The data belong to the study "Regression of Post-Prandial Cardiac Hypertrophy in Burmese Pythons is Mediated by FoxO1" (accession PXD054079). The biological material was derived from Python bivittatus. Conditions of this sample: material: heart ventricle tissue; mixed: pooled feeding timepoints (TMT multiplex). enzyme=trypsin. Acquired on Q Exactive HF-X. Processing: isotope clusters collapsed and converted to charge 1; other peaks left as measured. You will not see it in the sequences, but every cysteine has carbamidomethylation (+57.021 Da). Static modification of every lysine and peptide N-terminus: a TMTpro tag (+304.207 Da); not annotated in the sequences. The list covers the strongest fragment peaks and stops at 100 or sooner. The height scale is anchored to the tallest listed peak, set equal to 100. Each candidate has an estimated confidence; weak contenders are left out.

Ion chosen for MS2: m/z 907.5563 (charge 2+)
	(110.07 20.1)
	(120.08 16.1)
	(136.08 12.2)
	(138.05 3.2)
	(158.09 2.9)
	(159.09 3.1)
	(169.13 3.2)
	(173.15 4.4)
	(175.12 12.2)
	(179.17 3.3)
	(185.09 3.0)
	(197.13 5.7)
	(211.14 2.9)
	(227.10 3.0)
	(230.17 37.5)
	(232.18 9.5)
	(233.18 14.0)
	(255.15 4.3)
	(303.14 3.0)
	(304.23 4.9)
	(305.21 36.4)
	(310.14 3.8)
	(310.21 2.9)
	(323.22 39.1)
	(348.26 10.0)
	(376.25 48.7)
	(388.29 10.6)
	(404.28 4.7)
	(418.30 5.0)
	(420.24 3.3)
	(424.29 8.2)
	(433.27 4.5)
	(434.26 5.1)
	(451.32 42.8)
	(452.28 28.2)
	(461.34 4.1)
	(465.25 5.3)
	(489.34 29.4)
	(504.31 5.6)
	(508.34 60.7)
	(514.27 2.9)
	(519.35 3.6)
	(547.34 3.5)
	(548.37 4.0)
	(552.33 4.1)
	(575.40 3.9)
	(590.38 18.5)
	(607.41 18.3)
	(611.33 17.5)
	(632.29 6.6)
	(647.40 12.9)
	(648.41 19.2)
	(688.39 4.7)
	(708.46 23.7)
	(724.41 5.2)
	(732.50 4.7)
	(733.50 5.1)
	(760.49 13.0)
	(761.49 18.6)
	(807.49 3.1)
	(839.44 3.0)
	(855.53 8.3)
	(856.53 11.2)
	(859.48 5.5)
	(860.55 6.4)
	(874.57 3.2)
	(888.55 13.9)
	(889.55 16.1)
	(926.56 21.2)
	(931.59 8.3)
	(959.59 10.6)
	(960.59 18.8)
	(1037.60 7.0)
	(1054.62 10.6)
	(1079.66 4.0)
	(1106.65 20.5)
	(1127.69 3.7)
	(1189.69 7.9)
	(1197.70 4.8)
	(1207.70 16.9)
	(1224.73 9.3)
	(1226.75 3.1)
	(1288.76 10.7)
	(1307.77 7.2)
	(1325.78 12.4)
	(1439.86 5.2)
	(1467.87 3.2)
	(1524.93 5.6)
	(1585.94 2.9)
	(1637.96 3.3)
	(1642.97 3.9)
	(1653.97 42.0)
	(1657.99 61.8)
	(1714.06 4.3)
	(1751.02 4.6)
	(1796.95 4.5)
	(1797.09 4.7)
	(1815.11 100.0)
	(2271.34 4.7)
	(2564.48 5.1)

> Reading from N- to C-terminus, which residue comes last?
K (lysine).

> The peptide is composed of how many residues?
12 amino acid residues.

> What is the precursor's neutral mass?
Computed: 1813.098 Da. Method: (m/z − 1.00728) × 2.

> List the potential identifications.
AITGLQAFTVGK [high]

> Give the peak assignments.
F immonium = 120.08, tag ion = 305.21, a1 = 348.26, b1 = 376.25, y1 = 451.32, a2 = 461.34, b2 = 489.34, y2 = 508.34, b3 = 590.38, y3 = 607.41, b4 = 647.40, y4 = 708.46, a5 = 732.50, b5 = 760.49, y5 = 855.53, a6 = 860.55, b6 = 888.55, y6 = 926.56, a7 = 931.59, b7 = 959.59, y7-17 = 1037.60, y7 = 1054.62, b8 = 1106.65, b9-18 = 1189.69, b9 = 1207.70, y9 = 1224.73, b10-18 = 1288.76, y10-18 = 1307.77, y10 = 1325.78